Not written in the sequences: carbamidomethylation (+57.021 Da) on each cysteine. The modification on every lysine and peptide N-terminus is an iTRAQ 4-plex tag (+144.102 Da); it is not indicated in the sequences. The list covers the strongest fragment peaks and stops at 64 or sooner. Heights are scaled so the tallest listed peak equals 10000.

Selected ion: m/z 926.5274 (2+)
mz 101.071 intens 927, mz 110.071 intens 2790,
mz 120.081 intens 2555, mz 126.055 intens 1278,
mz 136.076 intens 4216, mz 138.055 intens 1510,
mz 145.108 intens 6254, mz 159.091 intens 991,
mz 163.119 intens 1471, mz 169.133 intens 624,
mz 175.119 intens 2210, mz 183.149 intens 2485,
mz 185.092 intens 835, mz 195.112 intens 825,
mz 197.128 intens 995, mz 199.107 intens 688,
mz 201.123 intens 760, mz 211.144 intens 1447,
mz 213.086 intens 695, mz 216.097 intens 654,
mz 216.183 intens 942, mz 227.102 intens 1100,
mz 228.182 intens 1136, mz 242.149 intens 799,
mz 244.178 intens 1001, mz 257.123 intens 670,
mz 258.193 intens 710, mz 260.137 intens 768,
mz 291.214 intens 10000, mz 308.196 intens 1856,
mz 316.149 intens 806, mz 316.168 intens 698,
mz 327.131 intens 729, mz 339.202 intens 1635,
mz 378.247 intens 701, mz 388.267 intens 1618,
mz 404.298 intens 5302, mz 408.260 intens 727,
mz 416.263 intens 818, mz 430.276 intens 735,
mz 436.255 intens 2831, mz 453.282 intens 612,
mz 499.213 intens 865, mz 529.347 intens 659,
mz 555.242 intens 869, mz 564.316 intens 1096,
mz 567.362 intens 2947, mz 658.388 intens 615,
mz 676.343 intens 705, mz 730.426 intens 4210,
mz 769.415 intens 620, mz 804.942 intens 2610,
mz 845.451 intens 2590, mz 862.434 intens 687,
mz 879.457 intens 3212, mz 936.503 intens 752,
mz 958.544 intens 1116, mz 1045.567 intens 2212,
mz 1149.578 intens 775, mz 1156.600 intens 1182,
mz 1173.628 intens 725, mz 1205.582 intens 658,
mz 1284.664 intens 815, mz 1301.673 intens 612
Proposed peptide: VPPLQQSLDYYLK
Conf.: 99%
Formula: C82[13C]6H138N18[15N]2O23 | Monoisotopic mass: 1851.0386 Da | Precursor mass error: +0.9 ppm | Share of listed intensity explained: 64% | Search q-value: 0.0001 | Measured neutral mass: 1851.040 Da | Order not shown by the fragments: P2-Q5
Peaks accounted for: 291.214: y1, 145.108: cleaved tag, 404.298: y2, 136.076: imm(Y), 730.426: y4, 567.362: y3, 436.255: internal PPLQ, 804.942: y12^2+, 845.451: y5, 183.149: internal PL-CO, 1045.567: y7, 308.196: internal PPL, 339.202: internal PLQ, 211.144: internal PL, 1156.600: y8-NH3, 958.544: y6, 564.316: internal PPLQQ, 244.178: b1, 216.183: a1, 101.071: imm(Q), 555.242: internal LDYY, 195.112: internal PP, 1284.664: y9-NH3, 316.149: internal SLD, 242.149: internal LQ, 201.123: internal SL, 327.131: internal YY, 1173.628: y8, 257.123: internal QQ, 216.097: internal QS

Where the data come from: Organism of origin: Mus musculus. Digestion enzyme: trypsin. Acquired on Q Exactive.